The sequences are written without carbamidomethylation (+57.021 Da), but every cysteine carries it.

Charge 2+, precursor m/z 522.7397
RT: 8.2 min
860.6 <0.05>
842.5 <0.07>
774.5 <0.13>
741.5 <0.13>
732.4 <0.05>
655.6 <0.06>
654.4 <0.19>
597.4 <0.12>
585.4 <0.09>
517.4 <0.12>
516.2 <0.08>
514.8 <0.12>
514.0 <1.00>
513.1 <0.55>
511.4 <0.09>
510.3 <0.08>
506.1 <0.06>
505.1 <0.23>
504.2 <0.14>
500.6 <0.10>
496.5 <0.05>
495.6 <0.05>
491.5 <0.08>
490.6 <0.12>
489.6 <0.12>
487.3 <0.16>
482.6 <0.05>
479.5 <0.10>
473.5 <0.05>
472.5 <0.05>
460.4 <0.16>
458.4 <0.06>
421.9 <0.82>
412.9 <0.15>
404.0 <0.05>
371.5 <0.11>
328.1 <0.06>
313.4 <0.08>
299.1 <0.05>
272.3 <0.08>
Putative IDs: {"SDTSGHFQR(+10)": 0.99}
Elemental formula: C36[13C]6H63N11[15N]4O16; Calculated mass: 1043.4660 Da; Precursor error: -1.1 ppm; Share of listed intensity explained: 52%; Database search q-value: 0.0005; Source protein: Annexin A11 (ANXA11, P50995); Position in protein: 328-336; Measured neutral mass: 1043.465 Da
Fragment annotation:
313.4	y2+
371.5	y6++
412.9	y7-H2O++
421.9	y7++
460.4	y3+
479.5	y8++
514.0	p-H2O++
585.4	b6+
597.4	y4+
654.4	y5+
655.6	y5+ iso1
732.4	b7+
741.5	y6+

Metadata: This sample is of Homo sapiens origin. The sample: strain: HCT116; material: cells; treatment: anti-FLAG immunoprecipitation (iChIP of p16INK4A locus). Peptides were generated by digestion with trypsin. Which instrument and fragmentation? LTQ Orbitrap Velos and CID. Low-resolution MS/MS; allow 0.5 m/z on fragment masses.